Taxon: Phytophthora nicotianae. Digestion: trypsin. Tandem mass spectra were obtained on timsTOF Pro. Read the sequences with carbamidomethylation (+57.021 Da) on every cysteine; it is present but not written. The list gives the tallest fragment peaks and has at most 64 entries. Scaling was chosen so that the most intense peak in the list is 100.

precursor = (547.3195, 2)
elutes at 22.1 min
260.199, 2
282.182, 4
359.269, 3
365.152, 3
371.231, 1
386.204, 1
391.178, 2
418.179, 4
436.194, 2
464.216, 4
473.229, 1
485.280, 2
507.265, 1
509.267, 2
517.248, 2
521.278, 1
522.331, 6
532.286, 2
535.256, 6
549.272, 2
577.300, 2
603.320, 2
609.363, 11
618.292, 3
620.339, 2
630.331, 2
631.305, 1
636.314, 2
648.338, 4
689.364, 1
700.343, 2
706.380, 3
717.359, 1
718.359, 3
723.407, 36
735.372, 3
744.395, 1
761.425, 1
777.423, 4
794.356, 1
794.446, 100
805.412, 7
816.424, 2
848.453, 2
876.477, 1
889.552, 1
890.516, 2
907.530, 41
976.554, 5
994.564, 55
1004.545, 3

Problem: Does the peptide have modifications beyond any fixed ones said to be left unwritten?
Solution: No modifications to list.

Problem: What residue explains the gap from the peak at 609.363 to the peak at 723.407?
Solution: That is a gap of 114.044, so it matches asparagine (N) (residue mass 114.043).

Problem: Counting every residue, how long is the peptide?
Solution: Length: 10 residues.

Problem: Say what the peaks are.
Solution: y2 260.20; y3 359.27; y4 522.33; y5 609.36; y6 723.41; y7 794.45; y8 907.53; y9 994.56; b4 371.23; b5 485.28; b7 735.37; y6-NH3 706.38; y7-NH3 777.42; y9-H2O 976.55; b3-H2O 282.18; b7-H2O 717.36; b8-H2O 816.42; SIAN internal 386.20; NSYV internal 464.22

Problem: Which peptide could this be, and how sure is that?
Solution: {"VSIANSYVIK": "99%"}

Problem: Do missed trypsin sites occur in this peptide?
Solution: No missed cleavages.

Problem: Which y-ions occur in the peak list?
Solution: y2, y3, y4, y5, y6, y7, y8 and y9.

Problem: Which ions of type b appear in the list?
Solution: b4, b5 and b7.

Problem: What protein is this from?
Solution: Regulator of microtubule dynamics protein 1 (L916_07897, W2J3M3), residues 168 to 177; it is shared, with other genes numbering 4.